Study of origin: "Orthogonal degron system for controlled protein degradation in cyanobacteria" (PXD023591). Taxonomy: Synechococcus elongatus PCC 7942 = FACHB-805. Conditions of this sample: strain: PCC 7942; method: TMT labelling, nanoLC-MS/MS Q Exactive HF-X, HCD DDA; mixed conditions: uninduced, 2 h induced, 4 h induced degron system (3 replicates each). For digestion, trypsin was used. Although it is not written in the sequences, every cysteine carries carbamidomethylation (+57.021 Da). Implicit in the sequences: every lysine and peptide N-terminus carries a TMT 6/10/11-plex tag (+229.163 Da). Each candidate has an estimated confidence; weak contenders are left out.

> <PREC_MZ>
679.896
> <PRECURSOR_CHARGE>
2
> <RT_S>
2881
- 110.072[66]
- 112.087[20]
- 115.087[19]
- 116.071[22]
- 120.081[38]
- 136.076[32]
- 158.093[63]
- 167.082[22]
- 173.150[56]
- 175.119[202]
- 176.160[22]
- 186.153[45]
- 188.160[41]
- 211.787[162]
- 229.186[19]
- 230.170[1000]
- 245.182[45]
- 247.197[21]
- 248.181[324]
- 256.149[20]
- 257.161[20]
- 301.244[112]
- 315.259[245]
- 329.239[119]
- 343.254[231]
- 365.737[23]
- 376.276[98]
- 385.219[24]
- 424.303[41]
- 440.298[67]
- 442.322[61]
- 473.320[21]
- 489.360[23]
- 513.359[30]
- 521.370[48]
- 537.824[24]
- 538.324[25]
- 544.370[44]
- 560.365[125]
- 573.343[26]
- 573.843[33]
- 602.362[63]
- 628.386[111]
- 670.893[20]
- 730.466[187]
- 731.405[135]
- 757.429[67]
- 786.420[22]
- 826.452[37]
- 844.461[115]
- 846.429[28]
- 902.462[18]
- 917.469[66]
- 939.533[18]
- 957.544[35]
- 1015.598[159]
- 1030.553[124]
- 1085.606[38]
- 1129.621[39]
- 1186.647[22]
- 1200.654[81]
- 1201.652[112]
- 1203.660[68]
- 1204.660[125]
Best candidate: VLADESIQVR
Probability correct: 99%
Not ruled out: n/a
Modifications: only the fixed ones
Monoisotopic mass: 1357.7768 Da
Bond coverage: 9 of 9
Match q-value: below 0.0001
Protein: PBS lyase HEAT-like repeat (Synpcc7942_1721, Q31MG8)
Species: Synechococcus elongatus
Assignments:
- 112.087: immonium R-NH3
- 158.093: y1-NH3+
- 175.119: y1+
- 230.170: cleaved tag
- 257.161: y2-NH3+
- 301.244: a1+
- 329.239: b1+
- 385.219: y3-NH3+
- 442.322: b2+
- 513.359: b3+
- 602.362: y5+
- 628.386: b4+
- 670.893: prec-H2O++
- 731.405: y6+
- 757.429: b5+
- 826.452: b6-H2O+
- 844.461: b6+
- 846.429: y7+
- 917.469: y8+
- 939.533: b7-H2O+
- 957.544: b7+
- 1030.553: y9+
- 1085.606: b8+